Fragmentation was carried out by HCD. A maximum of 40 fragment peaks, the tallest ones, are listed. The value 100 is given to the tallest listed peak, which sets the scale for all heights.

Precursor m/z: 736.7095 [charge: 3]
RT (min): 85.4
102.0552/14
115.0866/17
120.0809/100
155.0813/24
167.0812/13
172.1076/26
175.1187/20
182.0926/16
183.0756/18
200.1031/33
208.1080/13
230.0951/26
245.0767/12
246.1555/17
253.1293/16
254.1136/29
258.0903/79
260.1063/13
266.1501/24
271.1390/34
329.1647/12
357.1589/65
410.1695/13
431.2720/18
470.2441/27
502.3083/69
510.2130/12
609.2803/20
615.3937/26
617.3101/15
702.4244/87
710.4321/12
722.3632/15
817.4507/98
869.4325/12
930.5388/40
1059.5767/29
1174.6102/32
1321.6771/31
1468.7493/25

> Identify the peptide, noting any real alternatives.
QAAPC[+57.0215]VLFFDELDSIAKARG
Estimated probability: 99%

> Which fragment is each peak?
imm(E) 102.0552
imm(F) 120.0809
a2 172.1076
b2-H2O 182.0926
b2-NH3 183.0756
b2 200.1031
internal PC[+57.0215]-CO 230.0951
internal DE 245.0767
b3-H2O 253.1293
b3-NH3 254.1136
internal PC[+57.0215] 258.0903
internal C[+57.0215]V 260.1063
b3 271.1390
internal PC[+57.0215]V 357.1589
internal FFD 410.1695
y4 431.2720
internal PC[+57.0215]VL 470.2441
y5 502.3083
b5-H2O 510.2130
b6-H2O 609.2803
y6 615.3937
internal PC[+57.0215]VLF 617.3101
y7 702.4244
b7-H2O 722.3632
y8 817.4507
b8-H2O 869.4325
y9 930.5388
y10 1059.5767
y11 1174.6102
y12 1321.6771
y13 1468.7493

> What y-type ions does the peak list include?
y4, y5, y6, y7, y8, y9, y10, y11, y12 and y13.